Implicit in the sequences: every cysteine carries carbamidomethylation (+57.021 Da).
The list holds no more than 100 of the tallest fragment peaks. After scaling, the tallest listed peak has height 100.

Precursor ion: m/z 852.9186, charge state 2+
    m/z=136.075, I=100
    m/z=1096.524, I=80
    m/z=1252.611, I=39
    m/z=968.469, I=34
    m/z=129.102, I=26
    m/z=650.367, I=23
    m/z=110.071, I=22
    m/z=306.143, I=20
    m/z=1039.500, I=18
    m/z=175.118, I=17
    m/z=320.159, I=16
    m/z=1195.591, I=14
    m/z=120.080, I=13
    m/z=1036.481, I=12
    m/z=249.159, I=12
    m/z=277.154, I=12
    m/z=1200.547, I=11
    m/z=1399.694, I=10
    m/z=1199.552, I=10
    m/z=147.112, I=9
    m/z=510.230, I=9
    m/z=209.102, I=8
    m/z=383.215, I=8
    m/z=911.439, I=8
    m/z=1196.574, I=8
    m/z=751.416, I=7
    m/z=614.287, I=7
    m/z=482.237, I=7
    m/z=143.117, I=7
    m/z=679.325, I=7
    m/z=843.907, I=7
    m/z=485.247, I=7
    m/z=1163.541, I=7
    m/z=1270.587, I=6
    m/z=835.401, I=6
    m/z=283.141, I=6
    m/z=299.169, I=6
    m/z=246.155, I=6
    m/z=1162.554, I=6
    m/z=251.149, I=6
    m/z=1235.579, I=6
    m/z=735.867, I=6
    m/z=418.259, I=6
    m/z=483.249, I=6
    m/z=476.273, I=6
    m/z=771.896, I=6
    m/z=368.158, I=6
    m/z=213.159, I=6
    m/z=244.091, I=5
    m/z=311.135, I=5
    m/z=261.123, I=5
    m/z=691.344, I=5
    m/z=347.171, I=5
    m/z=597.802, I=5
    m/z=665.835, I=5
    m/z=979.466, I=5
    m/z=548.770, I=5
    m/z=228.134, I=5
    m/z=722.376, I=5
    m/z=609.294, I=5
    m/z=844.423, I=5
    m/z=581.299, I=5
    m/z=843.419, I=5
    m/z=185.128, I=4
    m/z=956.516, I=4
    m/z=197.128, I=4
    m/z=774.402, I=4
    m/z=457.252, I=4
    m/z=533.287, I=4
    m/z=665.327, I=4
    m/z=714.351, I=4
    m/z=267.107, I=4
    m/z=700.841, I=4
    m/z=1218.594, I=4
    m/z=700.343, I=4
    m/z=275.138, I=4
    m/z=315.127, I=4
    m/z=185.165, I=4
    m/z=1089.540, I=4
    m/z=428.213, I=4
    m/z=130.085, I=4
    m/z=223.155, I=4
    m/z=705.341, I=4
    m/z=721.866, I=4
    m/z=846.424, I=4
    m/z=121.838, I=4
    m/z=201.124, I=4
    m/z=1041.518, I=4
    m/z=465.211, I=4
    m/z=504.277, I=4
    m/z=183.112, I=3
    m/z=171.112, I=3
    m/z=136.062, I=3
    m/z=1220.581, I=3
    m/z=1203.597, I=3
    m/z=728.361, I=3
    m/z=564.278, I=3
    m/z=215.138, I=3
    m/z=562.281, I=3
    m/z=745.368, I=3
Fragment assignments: [(175.118, "y1+ +R"), (246.155, "y2+ +A"), (383.215, "y3+ +H"), (650.367, "y6+ +PGL"), (751.416, "y7+ +T"), (911.439, "y8+ +C"), (968.469, "y9+ +G"), (1039.500, "y10+ +A"), (1096.524, "y11+ +G"), (548.770, "y11++"), (1195.591, "y12+ +V"), (1252.611, "y13+ +G"), (1399.694, "y14+ +F"), (700.343, "y14++"), (306.143, "b3+ +AAY"), (510.230, "b5+ +FG"), (609.294, "b6+ +V"), (1235.579, "y13-NH3+"), (691.344, "y14-H2O++"), (482.237, "a5+"), (843.907, "p-H2O++"), (143.117, "internal-GL-CO"), (171.112, "internal-GL"), (209.102, "internal-HA"), (223.155, "internal-LH-CO"), (228.134, "internal-VGA"), (251.149, "internal-LH"), (283.141, "internal-YF-CO"), (311.135, "internal-YF"), (368.158, "internal-YFG"), (110.071, "H immonium"), (120.080, "F immonium"), (136.075, "Y immonium"), (700.841, "y14++ isotope")]
Peptide call: AAYFGVGAGCTPGLHAR [99%]
PTMs: only the fixed ones
Mass error: +1.4 ppm
Intensity explained: 58%
Neutral mass: 1703.823 Da

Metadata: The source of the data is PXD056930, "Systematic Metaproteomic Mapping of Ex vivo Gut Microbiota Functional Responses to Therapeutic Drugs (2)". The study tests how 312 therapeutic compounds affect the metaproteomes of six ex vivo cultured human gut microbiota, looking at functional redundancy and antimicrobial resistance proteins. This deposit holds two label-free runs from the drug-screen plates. Experimental condition: organism: human gut metagenome; material: feces (ex vivo cultured gut microbiota). The peptides result from digestion with trypsin. The instrument in this experiment was Orbitrap Exploris 480; ions were fragmented by HCD.